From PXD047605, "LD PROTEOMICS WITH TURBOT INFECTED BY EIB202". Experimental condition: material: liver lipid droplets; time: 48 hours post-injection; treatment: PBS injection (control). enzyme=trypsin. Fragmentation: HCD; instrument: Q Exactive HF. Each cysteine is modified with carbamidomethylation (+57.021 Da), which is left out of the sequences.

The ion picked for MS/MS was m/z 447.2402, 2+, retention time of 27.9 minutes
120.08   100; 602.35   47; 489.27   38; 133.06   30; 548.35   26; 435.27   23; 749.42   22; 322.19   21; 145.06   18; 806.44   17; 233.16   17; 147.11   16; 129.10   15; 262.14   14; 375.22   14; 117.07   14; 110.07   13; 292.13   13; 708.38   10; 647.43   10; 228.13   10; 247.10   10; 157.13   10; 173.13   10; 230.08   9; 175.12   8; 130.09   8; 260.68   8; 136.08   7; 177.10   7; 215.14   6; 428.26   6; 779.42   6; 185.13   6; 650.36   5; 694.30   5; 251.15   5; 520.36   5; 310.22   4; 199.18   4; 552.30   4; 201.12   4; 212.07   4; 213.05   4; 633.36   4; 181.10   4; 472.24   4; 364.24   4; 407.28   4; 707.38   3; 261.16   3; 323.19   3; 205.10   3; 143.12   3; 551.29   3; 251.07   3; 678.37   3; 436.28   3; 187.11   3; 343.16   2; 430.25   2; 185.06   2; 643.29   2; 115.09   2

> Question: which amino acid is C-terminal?
Lysine, written K.

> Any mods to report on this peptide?
No, nothing to report.

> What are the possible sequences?
SGFINLDK (confidence 99%)

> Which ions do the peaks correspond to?
120.08 imm. F, 602.35 y5, 489.27 y4, 749.42 y6, 145.06 b2, 806.44 y7, 233.16 FI-28 internal, 147.11 y1, 129.10 y1-18, 262.14 y2, 375.22 y3, 117.07 a2, 292.13 b3, 228.13 IN internal, 130.09 y1-17, 177.10 GF-28 internal, 472.24 y4-17, 261.16 FI internal, 205.10 GF internal, 343.16 NLD internal